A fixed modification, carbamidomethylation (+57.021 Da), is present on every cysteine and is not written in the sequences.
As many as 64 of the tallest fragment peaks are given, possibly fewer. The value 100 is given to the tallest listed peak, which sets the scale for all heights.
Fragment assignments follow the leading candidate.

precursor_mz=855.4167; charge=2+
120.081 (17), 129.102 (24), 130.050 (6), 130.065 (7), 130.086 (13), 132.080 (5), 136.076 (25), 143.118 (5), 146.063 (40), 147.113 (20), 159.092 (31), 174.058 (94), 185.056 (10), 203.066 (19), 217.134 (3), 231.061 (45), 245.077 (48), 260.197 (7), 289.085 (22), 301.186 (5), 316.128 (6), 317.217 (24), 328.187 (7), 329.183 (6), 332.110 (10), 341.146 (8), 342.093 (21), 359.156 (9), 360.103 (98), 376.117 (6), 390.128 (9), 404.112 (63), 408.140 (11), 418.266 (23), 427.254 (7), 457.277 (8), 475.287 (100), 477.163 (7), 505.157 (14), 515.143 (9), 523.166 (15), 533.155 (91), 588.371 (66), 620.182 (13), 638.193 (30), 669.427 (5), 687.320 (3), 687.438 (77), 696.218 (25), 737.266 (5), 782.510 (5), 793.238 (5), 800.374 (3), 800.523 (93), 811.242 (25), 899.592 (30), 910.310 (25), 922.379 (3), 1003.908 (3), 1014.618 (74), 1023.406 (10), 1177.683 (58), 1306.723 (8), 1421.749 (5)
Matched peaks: y(1)-H2O (129.10); y(1)-NH3 (130.09); Y immonium (136.08); a(1) (146.06); y(1) (147.11); b(1) (174.06); DD-CO internal (203.07); DD internal (231.06); DE internal (245.08); y(2) (260.20); b(2) (289.09); y(3) (317.22); DVI internal (328.19); LGTG internal (329.18); DDE-H2O internal (342.09); DDE internal (360.10); a(3) (376.12); DEY-H2O internal (390.13); b(3) (404.11); DEY internal (408.14); y(4) (418.27); DVIV internal (427.25); y(5)-H2O (457.28); y(5) (475.29); a(4) (505.16); b(4)-H2O (515.14); DDEY internal (523.17); b(4) (533.16); y(6) (588.37); y(7)-H2O (669.43); y(7) (687.44); b(5) (696.22); y(8)-H2O (782.51); b(6)-H2O (793.24); y(8) (800.52); b(6) (811.24); y(9) (899.59); b(7) (910.31); y(10) (1014.62); b(8) (1023.41); y(11) (1177.68); y(12) (1306.72); y(13) (1421.75)
Assignment: [Acetyl]-MDDEYDVIVLGTGLK 99%
Modified residues: acetylation on the N-terminus; Formula: C75H120N16O27S; Calculated mass: 1708.8230 Da; Error: -2.4 ppm; Matched intensity: 88%; Backbone bonds with an ion: 14 of 14; Protein: Rab GDP dissociation inhibitor (NEMVEDRAFT_v1g163393, A7RW44); Organism: Nematostella vectensis; Neutral mass: 1708.819 Da

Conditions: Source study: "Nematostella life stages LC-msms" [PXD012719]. The specimen is from Nematostella vectensis. Protein digestion was performed with trypsin. Instrument = Q Exactive; fragmentation = HCD.